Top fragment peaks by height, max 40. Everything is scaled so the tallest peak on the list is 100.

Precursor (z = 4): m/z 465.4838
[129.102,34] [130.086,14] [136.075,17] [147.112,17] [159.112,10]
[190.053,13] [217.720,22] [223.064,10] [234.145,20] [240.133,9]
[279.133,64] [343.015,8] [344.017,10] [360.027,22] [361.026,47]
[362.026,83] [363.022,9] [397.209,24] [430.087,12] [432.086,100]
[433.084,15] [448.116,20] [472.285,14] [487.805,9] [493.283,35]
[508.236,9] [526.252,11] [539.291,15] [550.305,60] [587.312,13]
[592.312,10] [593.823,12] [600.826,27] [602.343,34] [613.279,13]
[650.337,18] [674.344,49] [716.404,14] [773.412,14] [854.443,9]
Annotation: 147.11 (y1 +K), 234.15 (y2 +S), 397.21 (y3 +Y), 526.25 (y4 +E), 613.28 (y5 +S), 493.28 (b8++), 550.31 (b9++ +N), 129.10 (y1-H2O), 130.09 (y1-NH3), 508.24 (y4-H2O), 136.08 (Y immonium)
Likeliest peptide: FLRSIRPDNM[Oxidation]SEYSK - 99%
Monoisotopic mass: 1857.9043 Da | Error: +0.9 ppm | Intensity explained: 27% | Bond coverage: 7 of 14 | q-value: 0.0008 | Precursor neutral mass: 1857.906 Da | Order taken from the database: F1-D8

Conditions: Biological source: Mus musculus. Recorded for this sample: strain: NRAS-mutated mouse melanoma cells; material: cultured melanoma cells; medium: HAM F-12 with 10% fetal bovine serum; extract: anti-ARAF immunoprecipitation, on-bead tryptic digest. The digesting enzyme was trypsin. Fragmentation: HCD; instrument: Q Exactive HF-X.